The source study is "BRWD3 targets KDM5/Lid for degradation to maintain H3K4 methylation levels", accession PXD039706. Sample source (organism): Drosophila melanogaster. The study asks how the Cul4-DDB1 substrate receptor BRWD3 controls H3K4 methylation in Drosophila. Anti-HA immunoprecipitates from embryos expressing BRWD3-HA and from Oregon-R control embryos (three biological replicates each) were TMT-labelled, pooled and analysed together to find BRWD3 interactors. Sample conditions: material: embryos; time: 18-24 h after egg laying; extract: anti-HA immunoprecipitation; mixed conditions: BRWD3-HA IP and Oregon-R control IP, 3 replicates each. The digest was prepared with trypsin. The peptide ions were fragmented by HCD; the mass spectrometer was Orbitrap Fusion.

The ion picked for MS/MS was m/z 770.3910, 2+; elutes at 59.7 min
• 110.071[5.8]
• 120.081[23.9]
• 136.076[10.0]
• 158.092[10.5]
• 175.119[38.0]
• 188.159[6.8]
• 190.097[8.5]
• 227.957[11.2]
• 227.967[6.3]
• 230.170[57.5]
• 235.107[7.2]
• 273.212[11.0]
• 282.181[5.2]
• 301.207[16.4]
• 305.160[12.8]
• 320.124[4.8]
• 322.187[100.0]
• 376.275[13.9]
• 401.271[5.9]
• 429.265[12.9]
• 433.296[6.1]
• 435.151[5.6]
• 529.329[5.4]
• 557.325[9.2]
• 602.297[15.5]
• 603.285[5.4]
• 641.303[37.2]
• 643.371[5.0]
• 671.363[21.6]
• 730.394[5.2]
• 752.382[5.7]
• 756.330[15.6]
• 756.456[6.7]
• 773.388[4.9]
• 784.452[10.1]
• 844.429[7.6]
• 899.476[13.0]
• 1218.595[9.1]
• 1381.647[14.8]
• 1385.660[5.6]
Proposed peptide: [+229.1629]-AQQNIN[+0.9840]GFDFR [near certain]
Monoisotopic mass: 1538.7680 Da
Backbone bonds with an ion: 8 of 10
Precursor neutral mass: 1538.767 Da
Residues the ladder does not order: G7-D9
Peak annotations: 120.081: imm. F, 158.092: y1-NH3, 175.119: y1, 230.170: tag ion, 273.212: a1, 301.207: b1, 305.160: y2-NH3, 320.124: internal N[+0.9840]GF, 322.187: y2, 401.271: a2, 429.265: b2, 435.151: internal N[+0.9840]GFD, 529.329: a3, 557.325: b3, 641.303: y5, 643.371: a4, 671.363: b4, 756.330: y6, 756.456: a5, 784.452: b5, 899.476: b6, 1218.595: b9